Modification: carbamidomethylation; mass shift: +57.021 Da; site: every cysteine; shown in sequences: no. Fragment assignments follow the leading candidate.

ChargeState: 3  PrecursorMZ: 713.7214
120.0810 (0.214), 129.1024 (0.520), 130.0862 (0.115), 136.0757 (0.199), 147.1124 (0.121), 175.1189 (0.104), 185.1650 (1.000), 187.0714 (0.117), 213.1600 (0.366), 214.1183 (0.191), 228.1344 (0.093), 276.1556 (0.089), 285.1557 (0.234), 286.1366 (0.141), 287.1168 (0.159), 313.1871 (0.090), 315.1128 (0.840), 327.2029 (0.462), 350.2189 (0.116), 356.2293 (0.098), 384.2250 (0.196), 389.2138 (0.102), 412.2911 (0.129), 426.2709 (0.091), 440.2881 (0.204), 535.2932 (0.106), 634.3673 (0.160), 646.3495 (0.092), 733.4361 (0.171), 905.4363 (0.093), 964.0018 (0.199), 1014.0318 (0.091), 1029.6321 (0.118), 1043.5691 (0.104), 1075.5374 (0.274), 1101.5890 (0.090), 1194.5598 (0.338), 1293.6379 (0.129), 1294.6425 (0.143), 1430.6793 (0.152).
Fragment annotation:
147.1124,y1+ +K
276.1556,y2+ +E
535.2932,y4+ +MK
1194.5598,y11+
1293.6379,y12+ +V
964.0018,y19++
213.1600,b2+ +LV
327.2029,b4+ +GG
426.2709,b5+ +V
129.1024,y1-H2O+
130.0862,y1-NH3+
185.1650,a2+
214.1183,int(VGG)
228.1344,int(GVA)
285.1557,int(GGVA)
313.1871,int(VGGV)
350.2189,int(VIH)
1294.6425,y12+ 13C
Proposed peptides:
1) LVGGVAVIHVGAATETEMKEK | 0.90
PTMs: none; Chemical formula: C93H159N25O30S; Matched intensity: 53%; Bonds covered: 8 of 20; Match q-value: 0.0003; Precursor neutral mass: 2138.142 Da; Order taken from the database: L1-V2, A6-H9, G11-E17, M18-K19

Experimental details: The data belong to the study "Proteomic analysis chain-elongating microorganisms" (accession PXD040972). Sample conditions: organism: Clostridium kluyveri-dominated enrichment culture; material: cell pellet; medium: mineral medium. The proteins were cleaved with trypsin. Tandem mass spectra were obtained on Q Exactive by means of HCD fragmentation.